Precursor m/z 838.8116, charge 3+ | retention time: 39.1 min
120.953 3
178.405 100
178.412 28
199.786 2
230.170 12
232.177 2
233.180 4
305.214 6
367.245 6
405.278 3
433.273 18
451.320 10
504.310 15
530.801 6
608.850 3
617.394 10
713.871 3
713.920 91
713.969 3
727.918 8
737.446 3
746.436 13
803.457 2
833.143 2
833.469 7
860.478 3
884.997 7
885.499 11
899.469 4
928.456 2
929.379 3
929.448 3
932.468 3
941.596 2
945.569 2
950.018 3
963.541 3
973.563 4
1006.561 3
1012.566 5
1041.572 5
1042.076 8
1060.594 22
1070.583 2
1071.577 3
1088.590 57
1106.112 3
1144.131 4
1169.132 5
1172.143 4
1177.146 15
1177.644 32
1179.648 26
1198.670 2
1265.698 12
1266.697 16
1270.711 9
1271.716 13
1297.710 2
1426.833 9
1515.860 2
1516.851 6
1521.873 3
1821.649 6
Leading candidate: [+304.2071]-QALEGGIDPLRPPEANTK[+304.2071]
Posterior probability: 0.99
Theoretical neutral mass: 2513.4099 Da
Mass error: +1.2 ppm
Share of listed intensity explained: 48%
Bond coverage: 13 of 17
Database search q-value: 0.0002
Measured neutral mass: 2513.413 Da
Ions assigned: {"y10 2+": 713.920, "b8": 1088.590, "y7": 1060.594, "b1": 433.273, "b2": 504.310, "b4": 746.436, "y14 2+ 13C": 885.499, "b3": 617.394, "y1": 451.320, "y10": 1426.833, "y17 2+ 13C": 1042.076, "b11 2+": 727.918, "y14 2+": 884.997, "whole tag": 305.214, "int. PLR": 367.245, "y7 2+": 530.801, "y17 2+": 1041.572, "b7": 973.563, "y4": 737.446, "b6": 860.478, "y8 2+": 608.850, "y6": 963.541, "a1": 405.278, "b5": 803.457, "b8-H2O": 1070.583, "a7": 945.569}

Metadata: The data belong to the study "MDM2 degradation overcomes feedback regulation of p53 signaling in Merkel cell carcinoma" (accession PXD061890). The sample derives from Homo sapiens. The digestion used trypsin. Mass spectrometer: Orbitrap Fusion Lumos. Fragmentation method: HCD.